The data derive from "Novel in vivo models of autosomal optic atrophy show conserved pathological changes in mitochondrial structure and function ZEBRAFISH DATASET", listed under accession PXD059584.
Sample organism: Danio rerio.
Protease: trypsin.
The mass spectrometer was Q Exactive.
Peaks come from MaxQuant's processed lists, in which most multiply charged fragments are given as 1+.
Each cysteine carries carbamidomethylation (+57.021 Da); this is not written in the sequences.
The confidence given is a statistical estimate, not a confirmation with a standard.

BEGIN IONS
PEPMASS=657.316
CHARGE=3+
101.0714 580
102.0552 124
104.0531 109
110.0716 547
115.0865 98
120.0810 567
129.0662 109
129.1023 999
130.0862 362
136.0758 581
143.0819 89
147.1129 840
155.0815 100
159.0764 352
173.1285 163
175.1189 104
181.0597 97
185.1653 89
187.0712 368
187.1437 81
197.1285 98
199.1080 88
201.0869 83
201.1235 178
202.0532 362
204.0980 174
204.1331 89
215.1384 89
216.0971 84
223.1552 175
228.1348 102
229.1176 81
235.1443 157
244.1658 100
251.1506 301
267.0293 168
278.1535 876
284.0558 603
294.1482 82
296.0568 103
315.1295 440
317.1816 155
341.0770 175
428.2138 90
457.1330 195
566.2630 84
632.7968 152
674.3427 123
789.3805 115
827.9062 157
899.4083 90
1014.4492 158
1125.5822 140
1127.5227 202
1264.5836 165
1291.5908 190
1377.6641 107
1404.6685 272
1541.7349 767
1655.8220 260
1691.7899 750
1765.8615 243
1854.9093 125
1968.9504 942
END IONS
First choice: DAQLHLDEAIRGQEDMK isolated at M+1 (fairly high)
Matched intensity: 55%
Backbone bonds with an ion: 7 of 16
Assignments: 101.0714 [Q immonium]; 102.0552 [E immonium]; 104.0531 [M immonium]; 110.0716 [H immonium]; 129.1023 [y1-H2O]; 130.0862 [y1-NH3]; 147.1129 [y1]; 159.0764 [a2]; 187.0712 [b2]; 278.1535 [y2]; 315.1295 [b3]; 428.2138 [b4]; 827.9062 [y14²⁺]; 1291.5908 [y11]; 1404.6685 [y12]; 1541.7349 [y13]; 1691.7899 [b15]; 1765.8615 [y15-NH3]; 1968.9504 [precursor]